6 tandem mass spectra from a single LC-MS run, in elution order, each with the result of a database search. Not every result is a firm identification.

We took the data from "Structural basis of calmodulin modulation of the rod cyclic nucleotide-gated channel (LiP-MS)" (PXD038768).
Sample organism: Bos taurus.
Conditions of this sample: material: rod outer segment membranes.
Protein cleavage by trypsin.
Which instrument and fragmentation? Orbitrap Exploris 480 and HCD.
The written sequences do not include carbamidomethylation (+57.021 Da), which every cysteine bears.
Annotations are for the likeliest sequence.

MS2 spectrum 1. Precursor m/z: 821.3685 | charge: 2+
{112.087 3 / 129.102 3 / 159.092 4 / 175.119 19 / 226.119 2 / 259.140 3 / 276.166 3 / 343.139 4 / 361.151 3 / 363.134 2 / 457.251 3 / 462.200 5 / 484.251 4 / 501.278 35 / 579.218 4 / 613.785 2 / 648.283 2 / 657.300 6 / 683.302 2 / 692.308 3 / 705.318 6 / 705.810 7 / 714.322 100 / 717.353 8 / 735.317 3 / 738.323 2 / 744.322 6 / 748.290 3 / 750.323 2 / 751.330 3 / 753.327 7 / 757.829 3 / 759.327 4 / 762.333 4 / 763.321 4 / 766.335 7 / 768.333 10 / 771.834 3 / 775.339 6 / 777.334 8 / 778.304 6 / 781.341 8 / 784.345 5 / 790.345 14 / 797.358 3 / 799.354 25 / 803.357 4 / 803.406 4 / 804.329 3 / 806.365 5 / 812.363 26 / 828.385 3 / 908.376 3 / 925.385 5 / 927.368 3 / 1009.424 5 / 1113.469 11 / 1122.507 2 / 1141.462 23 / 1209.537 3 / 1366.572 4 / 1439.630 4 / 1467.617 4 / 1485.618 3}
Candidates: no confident match
Observed mass: 1640.722 Da

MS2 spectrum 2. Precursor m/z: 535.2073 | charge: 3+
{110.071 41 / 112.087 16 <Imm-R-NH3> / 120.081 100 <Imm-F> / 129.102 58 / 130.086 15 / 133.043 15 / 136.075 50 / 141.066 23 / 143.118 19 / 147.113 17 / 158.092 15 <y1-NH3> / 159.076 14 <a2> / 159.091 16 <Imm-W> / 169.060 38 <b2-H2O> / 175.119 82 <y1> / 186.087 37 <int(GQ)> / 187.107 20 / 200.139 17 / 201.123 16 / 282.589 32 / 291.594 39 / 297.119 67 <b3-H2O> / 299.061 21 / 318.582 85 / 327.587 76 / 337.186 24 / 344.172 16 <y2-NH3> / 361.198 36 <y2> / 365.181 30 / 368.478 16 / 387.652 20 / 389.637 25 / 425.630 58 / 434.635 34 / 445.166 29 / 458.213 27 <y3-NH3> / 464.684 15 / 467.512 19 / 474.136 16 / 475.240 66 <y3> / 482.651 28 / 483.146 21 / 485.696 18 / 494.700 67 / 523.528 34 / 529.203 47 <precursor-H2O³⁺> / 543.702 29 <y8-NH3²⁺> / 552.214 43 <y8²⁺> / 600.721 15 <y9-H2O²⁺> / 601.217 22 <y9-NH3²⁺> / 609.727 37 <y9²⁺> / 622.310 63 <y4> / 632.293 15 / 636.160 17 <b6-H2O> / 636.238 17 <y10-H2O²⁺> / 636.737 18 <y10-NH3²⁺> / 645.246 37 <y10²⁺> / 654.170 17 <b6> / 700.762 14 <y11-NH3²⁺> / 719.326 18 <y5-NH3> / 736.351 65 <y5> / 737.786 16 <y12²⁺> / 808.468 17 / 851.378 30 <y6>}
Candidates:
1. EGQADDVDNFNWR plus a calcium ion in place of two protons (+37.947 Da), site not determined (fairly confident)
Observed mass: 1602.600 Da

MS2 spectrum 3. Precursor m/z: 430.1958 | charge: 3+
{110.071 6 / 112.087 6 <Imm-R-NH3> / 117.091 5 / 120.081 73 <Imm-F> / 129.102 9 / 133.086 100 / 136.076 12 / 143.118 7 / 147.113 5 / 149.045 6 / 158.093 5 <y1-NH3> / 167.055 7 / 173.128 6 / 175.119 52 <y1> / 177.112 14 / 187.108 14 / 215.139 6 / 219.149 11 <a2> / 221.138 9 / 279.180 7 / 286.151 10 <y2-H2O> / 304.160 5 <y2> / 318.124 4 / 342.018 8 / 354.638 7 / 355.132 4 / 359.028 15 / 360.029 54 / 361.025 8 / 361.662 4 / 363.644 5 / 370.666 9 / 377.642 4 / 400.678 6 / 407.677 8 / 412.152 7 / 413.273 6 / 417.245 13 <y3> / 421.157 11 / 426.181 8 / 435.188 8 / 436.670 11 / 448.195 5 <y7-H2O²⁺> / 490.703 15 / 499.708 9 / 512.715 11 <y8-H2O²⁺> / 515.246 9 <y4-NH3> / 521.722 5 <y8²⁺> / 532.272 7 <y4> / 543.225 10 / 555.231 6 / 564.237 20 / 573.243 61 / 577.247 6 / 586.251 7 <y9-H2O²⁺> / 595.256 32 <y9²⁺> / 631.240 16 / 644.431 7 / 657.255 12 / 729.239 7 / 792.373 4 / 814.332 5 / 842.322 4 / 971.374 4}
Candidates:
1. VFEELTDIER with a calcium ion in place of two protons (+37.947 Da); the site is not settled (fairly confident)
Observed mass: 1287.566 Da

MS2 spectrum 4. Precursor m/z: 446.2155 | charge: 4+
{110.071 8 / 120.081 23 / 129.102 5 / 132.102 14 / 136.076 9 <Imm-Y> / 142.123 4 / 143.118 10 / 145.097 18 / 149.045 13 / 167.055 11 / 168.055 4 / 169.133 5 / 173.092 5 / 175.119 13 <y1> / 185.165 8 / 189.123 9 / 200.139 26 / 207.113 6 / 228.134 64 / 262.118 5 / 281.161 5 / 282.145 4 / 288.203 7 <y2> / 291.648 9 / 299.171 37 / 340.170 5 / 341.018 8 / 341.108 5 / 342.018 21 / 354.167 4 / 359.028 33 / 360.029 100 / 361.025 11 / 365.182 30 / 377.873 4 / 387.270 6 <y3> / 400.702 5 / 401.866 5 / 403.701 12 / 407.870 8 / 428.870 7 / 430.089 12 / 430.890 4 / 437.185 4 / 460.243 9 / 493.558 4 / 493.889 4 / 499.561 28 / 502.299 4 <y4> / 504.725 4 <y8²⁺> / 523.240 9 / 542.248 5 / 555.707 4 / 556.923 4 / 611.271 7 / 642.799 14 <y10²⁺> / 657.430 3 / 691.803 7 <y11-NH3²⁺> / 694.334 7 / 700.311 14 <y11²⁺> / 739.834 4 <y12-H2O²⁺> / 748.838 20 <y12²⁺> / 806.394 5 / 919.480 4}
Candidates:
1. ITAPDYLPNEQDVLR + a calcium ion in place of two protons (+37.947 Da) (site open) (tentative)
Observed mass: 1780.833 Da

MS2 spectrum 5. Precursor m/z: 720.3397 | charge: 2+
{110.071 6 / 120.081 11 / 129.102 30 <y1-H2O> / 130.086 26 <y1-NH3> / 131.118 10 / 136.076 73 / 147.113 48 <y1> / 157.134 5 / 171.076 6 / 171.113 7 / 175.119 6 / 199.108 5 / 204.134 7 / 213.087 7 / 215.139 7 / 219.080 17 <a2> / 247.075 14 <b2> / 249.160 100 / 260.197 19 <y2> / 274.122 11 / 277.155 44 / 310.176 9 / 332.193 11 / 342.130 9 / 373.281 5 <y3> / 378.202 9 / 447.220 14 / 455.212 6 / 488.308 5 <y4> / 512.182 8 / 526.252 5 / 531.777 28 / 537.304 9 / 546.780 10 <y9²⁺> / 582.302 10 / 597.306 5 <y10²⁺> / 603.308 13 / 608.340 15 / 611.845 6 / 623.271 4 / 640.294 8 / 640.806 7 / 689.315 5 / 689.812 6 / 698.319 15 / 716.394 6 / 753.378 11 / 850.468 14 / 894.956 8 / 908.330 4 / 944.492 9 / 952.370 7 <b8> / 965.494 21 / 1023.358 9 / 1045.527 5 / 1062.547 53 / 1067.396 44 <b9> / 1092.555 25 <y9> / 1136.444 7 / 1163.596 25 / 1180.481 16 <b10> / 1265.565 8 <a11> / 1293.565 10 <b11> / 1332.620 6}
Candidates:
1. DMTPEQLDDILK with a sodium ion in place of a proton (+21.982 Da) (unlocalised) (fairly confident)
Observed mass: 1438.665 Da

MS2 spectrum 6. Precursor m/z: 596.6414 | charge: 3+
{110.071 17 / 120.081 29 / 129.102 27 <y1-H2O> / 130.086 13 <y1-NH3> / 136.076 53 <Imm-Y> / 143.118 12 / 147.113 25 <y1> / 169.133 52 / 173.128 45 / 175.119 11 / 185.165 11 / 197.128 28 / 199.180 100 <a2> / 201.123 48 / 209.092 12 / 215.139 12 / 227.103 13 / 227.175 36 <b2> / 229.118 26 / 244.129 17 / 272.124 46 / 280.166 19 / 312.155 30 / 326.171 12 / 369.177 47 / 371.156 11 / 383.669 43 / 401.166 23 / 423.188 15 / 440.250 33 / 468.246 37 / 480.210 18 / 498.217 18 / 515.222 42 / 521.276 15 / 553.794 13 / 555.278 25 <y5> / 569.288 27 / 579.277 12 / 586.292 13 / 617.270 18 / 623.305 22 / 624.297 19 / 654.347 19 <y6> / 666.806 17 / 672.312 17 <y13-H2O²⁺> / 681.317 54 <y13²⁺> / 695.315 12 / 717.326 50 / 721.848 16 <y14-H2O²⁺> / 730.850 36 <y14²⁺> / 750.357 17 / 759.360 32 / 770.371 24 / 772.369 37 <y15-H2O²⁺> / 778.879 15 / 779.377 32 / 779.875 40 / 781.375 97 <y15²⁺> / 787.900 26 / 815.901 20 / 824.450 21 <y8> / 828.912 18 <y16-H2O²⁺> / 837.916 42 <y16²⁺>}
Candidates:
1. ILTVGDEVVGIVGYTSK, carrying a calcium ion in place of two protons (+37.947 Da) at an undetermined site (fairly confident)
Observed mass: 1786.902 Da